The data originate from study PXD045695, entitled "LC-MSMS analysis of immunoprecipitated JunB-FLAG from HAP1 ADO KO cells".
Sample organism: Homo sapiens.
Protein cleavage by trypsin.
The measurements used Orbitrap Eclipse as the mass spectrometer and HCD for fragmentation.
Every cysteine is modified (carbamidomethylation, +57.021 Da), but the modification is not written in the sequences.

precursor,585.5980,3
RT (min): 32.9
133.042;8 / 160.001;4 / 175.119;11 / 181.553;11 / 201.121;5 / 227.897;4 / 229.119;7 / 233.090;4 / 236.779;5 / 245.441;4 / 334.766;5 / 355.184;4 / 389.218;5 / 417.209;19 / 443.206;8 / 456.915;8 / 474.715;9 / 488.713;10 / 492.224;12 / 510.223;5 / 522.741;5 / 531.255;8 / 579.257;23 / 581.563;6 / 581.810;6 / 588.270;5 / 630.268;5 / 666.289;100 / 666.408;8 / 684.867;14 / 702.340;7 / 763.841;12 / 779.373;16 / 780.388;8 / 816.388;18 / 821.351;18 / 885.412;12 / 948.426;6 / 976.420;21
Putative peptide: DSRNM(+15.99)EVQVTQEM(+15.99)R - low
Observed mass: 1753.772 Da
Explained peaks:
175.119,y1
579.257,y4
779.373,y6
976.420,b8
488.713,b8 2+
948.426,a8